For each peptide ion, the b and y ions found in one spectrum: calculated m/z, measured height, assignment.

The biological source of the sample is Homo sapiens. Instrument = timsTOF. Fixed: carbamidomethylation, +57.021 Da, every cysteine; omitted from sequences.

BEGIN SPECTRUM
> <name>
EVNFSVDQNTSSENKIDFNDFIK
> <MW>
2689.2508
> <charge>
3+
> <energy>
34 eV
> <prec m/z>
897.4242
mass/charge	norm. int.	ion
229.118	100	b2
343.161	92	b3
490.230	63	b4
570.308	28	y9++
577.262	58	b5
627.330	55	y10++
783.404	36	y6
886.428	43	y15++
898.430	96	y7
1057.505	84	y18++
1101.021	51	y19++
1174.556	70	y20++
1231.577	54	y21++
END SPECTRUM

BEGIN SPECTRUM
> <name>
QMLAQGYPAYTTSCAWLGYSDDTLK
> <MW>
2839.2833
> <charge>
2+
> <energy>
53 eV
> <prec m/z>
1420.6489
mass/charge	norm. int.	ion
361.245	42	y3
373.190	57	b3
444.228	39	b4
591.298	100	y5
629.308	33	b6
792.371	68	b7
841.394	67	y7
898.415	45	y8
960.461	53	b9
1011.499	31	y9
1123.524	61	b10
1412.651	37	b13
END SPECTRUM

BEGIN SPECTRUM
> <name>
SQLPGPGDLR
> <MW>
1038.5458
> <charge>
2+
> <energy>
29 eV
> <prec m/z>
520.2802
mass/charge	norm. int.	ion
216.098	5	b2
288.203	14	y2
329.182	4	b3
460.251	6	y4
557.304	7	y5
614.326	8	y6
711.378	100	y7
824.462	7	y8
END SPECTRUM

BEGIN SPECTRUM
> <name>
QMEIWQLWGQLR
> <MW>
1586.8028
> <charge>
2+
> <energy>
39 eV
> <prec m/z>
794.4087
mass/charge	norm. int.	ion
260.106	9	b2
288.203	17	y2
389.149	52	b3
416.262	26	y3
473.283	38	y4
502.233	17	b4
659.362	100	y5
688.312	14	b5
772.446	70	y6
816.371	12	b6
900.505	53	y7
929.455	15	b7
1086.584	61	y8
1115.534	8	b8
1172.556	9	b9
1199.668	10	y9
1328.711	12	y10
1459.751	13	y11
END SPECTRUM

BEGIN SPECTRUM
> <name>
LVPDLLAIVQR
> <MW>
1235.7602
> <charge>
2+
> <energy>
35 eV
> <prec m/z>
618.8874
mass/charge	norm. int.	ion
213.160	5	b2
303.178	13	y2
402.246	18	y3
425.239	9	b4
515.330	69	y4
538.324	15	b5
586.367	59	y5
651.408	14	b6
699.451	100	y6
722.445	9	b7
812.535	31	y7
835.529	10	b8
927.562	34	y8
1024.615	67	y9
1123.683	7	y10
END SPECTRUM

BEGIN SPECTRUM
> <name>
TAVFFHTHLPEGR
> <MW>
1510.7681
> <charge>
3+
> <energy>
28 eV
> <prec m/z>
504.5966
mass/charge	norm. int.	ion
232.140	53	y2
272.160	66	b3
361.183	72	y3
458.236	38	y4
473.746	100	y8++
547.281	87	y9++
571.320	32	y5
620.815	89	y10++
670.349	47	y11++
705.867	34	y12++
708.379	45	y6
804.404	42	b7
809.426	86	y7
946.485	20	y8
END SPECTRUM

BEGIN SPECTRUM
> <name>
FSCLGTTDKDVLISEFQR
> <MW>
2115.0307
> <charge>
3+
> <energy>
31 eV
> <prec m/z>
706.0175
mass/charge	norm. int.	ion
390.206	84	y6++
395.138	97	b3
446.748	28	y7++
450.246	49	y3
508.222	59	b4
579.289	34	y4
612.782	65	b11++
666.292	26	b6
666.321	83	y5
767.339	60	b7
769.382	84	b14++
776.404	45	y13++
779.405	31	y6
804.915	57	y14++
861.457	40	y15++
892.489	23	y7
941.472	60	y16++
984.988	100	y17++
991.557	32	y8
1106.584	54	y9
1224.557	45	b11
END SPECTRUM